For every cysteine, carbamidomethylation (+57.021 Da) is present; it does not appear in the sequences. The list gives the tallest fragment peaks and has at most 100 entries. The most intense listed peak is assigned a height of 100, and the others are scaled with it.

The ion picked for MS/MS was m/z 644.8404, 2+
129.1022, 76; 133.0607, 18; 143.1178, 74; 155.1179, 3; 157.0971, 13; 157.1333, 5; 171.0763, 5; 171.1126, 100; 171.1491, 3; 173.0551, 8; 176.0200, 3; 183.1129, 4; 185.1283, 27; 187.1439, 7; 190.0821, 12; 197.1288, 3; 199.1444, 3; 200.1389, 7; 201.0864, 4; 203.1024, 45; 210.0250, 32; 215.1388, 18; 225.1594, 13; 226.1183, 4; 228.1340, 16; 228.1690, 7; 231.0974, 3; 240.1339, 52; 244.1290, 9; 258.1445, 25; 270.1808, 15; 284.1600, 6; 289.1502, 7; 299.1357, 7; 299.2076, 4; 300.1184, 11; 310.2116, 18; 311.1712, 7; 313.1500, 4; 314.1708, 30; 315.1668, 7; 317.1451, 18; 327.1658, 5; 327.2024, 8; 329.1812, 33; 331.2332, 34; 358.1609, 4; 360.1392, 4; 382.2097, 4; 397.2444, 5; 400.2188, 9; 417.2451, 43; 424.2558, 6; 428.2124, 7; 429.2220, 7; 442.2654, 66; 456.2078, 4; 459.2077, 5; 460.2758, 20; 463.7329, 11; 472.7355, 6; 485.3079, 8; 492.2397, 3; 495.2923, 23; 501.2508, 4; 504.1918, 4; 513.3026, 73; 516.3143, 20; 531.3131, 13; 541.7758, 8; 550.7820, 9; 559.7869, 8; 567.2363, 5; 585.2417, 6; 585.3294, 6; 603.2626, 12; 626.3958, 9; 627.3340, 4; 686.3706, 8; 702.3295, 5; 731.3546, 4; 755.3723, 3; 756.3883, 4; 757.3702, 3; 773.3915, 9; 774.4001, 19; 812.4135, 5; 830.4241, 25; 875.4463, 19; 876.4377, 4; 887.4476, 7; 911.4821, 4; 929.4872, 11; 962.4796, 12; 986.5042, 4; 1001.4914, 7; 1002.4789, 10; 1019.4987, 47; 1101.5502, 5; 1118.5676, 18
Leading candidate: AVVGSTEEVKVGN, secure, 99%
Mods: none
Calculated monoisotopic mass: 1287.6670 Da
Precursor mass error: -0.6 ppm
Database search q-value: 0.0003
Taxon: Homo sapiens
Measured neutral mass: 1287.666 Da
Order not fixed by the main ion series: A1-V2
Identified fragments:
y1	133.0607
y2	190.0821
y3	289.1502
y4	417.2451
y5	516.3143
y7	774.4001
y8	875.4463
y9	962.4796
y10	1019.4987
y11	1118.5676
y11²⁺	559.7869
b2	171.1126
b3	270.1808
b4	327.2024
y2-NH3	173.0551
y4-NH3	400.2188
y7-H2O	756.3883
y7-NH3	757.3702
y8-H2O²⁺	429.2220
y9-H2O²⁺	472.7355
y10-H2O	1001.4914
y10-NH3	1002.4789
y10-H2O²⁺	501.2508
y11-NH3	1101.5502
y11-H2O²⁺	550.7820
a2	143.1178
a4	299.2076
int VGS-H2O	226.1183
int VGS	244.1290
int EEV	358.1609
int TEE	360.1392
int TEEV	459.2077

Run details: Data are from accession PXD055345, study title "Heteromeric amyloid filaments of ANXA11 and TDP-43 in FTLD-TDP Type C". The biological material was derived from Homo sapiens. Sample conditions: material: prefrontal cortex, sarkosyl-insoluble filament extract; clinical group: FTLD-TDP type C; extract: sarkosyl-insoluble, chymotrypsin digest; fraction: 1. Cleavage enzyme: chymotrypsin. MS2 spectra: HCD, acquired on Q Exactive Plus.